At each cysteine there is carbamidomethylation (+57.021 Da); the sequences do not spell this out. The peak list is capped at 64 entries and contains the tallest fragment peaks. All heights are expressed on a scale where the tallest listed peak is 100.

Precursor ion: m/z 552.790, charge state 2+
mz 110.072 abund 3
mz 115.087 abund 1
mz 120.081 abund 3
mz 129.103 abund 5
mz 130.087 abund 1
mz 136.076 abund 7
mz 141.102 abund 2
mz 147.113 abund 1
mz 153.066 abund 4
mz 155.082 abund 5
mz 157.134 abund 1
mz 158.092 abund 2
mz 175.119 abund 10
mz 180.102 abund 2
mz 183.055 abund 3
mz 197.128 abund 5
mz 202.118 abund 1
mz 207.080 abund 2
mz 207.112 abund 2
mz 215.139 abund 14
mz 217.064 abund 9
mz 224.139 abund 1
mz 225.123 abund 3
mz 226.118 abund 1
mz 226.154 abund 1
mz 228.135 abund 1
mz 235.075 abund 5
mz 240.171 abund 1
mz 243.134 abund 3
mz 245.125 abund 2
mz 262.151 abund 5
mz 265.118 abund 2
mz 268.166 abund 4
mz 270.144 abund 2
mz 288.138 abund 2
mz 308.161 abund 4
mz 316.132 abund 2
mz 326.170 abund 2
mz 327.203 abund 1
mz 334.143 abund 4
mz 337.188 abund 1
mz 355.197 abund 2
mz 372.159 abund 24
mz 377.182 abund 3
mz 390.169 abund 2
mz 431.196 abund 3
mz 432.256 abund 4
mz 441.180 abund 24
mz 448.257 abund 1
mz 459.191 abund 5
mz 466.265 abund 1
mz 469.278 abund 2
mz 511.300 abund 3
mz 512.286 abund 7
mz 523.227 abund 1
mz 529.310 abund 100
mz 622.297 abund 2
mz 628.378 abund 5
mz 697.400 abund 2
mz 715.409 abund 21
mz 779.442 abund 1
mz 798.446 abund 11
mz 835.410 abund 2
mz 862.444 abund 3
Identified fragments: 529.310 y5+, 372.159 b3-H2O+, 715.409 y7+, 215.139 a2+, 798.446 y8-CH4SO+, 175.119 y1+, 217.064 int. M(ox)S-H2O, 512.286 y5-NH3+, 628.378 y6+, 197.128 int. VP, 459.191 b4-H2O+, 155.082 int. PG, 262.151 y2+, 235.075 int. M(ox)S, 268.166 int. PGI, 334.143 int. M(ox)SV, 432.256 y4+, 862.444 y8+, 225.123 b2-H2O+, 431.196 int. M(ox)SVP, 243.134 b2+, 511.300 y5-H2O+, 326.170 b3-CH4SO+, 245.125 y2-NH3+, 158.092 y1-NH3+, 390.169 b3+, 316.132 int. M(ox)SV-H2O, 355.197 int. PGIS, 207.080 int. M(ox)S-CO, 697.400 y7-H2O+
Candidates, best first:
- ELM(ox)SVPGISR | 0.99
Calculated monoisotopic mass: 1103.5645 Da
Share of listed intensity explained: 74%
Bond coverage: 7 of 9
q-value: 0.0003
Neutral mass: 1103.565 Da

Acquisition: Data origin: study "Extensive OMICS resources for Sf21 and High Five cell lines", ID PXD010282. Species listed for the study: Spodoptera frugiperda and Trichoplusia ni. Recorded for this sample: strain: Sf21; material: cells; extract: tryptic peptides, high pH reversed-phase prefractionated; method: MaxQuant Andromeda peak list, HCD FTMS. The digest was prepared with trypsin. Multiply charged fragments may be listed at their singly charged m/z, since the data were charge-deconvoluted.